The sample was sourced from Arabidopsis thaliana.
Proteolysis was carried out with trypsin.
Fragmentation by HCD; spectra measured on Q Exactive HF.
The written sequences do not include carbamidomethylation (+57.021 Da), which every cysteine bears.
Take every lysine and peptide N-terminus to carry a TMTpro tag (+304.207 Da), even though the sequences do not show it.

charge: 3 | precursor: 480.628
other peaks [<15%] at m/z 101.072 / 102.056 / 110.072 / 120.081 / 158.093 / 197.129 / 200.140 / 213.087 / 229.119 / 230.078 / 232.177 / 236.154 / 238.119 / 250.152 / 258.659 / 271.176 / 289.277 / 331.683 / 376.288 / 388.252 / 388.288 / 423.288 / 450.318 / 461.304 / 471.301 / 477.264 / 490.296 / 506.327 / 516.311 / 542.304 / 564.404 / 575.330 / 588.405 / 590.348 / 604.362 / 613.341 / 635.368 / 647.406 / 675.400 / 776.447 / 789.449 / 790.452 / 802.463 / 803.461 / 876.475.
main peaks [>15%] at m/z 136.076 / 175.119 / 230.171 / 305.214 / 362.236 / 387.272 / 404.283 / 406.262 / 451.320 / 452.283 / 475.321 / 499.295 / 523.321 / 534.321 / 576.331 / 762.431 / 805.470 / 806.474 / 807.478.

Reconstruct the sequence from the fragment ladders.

The precursor at m/z 480.628, charge 3+, has a neutral mass of 1438.862 Da.

Reading the b ions from the N-terminus, with a proton (1.007) as the start:
b1 406.262: +405.255 = T with the terminal +304.21
b2 534.321: +128.059 = Q
b3 647.406: +113.085 = L/I
b4 762.431: +115.025 = D
b5 876.475: +114.044 = N
Between the last b ion and the whole peptide (MH+ - H2O): 545.38 = tentatively K(+304.21) + L/I, order unknown

From these steps alone: TQLDN[545.38]. L stands for leucine or isoleucine, which have the same mass.

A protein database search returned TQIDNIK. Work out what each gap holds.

545.38 Da is IK(tmtpro), whose residues add up to 545.386.
Calculated mass 1438.864 Da; observed 1438.862 Da.

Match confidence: secure
Assigned peaks:
m/z 451.320: y1+
m/z 564.404: y2+
m/z 406.262: b1+
m/z 534.321: b2+
m/z 647.406: b3+
m/z 762.431: b4+
m/z 876.475: b5+
m/z 776.447: y4-NH3+
m/z 516.311: b2-H2O+
m/z 506.327: a2+
m/z 101.072: immonium Q
m/z 305.214: cleaved tag